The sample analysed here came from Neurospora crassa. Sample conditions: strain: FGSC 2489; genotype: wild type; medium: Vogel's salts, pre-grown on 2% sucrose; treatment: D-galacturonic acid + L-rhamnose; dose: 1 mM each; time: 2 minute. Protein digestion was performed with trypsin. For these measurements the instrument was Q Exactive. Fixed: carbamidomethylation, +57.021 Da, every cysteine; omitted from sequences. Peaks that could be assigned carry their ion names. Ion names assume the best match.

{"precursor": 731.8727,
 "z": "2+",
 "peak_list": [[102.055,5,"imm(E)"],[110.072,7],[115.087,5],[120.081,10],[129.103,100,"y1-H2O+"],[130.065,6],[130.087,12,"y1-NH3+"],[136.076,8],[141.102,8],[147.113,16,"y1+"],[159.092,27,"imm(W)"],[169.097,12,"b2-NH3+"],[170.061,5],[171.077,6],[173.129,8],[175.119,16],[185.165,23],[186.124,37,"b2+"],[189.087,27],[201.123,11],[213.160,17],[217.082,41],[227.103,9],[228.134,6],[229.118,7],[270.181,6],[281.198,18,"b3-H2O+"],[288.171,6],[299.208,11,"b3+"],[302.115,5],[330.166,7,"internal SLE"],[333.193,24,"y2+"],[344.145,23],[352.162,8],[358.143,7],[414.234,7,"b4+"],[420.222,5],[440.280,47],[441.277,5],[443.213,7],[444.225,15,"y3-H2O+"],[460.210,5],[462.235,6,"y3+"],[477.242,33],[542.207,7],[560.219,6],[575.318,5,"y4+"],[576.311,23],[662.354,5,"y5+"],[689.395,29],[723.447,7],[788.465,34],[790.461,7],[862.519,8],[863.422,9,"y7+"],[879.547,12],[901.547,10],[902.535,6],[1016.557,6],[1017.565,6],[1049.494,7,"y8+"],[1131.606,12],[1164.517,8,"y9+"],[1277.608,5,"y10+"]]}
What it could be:
#1 GKLDWSNSLEWK [99%]
Formula: C67H99N17O20; Precursor error: +3.8 ppm; Share of listed intensity explained: 38%; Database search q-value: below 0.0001; From protein: glycerol-3-phosphate dehydrogenase (NCU05454, F5HHQ6); Species: Neurospora crassa; Neutral mass: 1461.731 Da